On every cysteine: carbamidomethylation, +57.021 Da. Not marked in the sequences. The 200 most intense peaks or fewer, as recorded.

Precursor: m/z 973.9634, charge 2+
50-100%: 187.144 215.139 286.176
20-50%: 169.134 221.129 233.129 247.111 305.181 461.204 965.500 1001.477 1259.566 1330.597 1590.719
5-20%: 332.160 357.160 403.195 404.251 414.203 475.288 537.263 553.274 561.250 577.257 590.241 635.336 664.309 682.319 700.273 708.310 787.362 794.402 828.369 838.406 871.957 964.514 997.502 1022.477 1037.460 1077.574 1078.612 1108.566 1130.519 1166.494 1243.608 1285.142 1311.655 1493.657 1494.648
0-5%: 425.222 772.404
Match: TLAAPYAEEYK[Formyl]EQMFK
Certainty: 0.90
Mods: formylation on K11 | Molecular formula: C89H131N19O28S | Backbone bonds with an ion: 12 of 15 | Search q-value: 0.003
Peak annotations:
215.14 → b2
286.18 → b3
187.14 → a2
1590.72 → y12
1001.48 → y7
1330.60 → y10
1259.57 → y9
461.20 → int PYAE
1130.52 → y8
332.16 → int APY
1494.65 → y11 M+1
682.32 → y5
838.41 → y6
1493.66 → y11
590.24 → int PYAEE
664.31 → y5-H2O
403.20 → int AAPY
553.27 → y4
425.22 → y3

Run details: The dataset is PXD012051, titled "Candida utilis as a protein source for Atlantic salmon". The biological source of the sample is Salmo salar. Recorded for this sample: material: blood plasma. enzyme=trypsin. Data were collected on Q Exactive.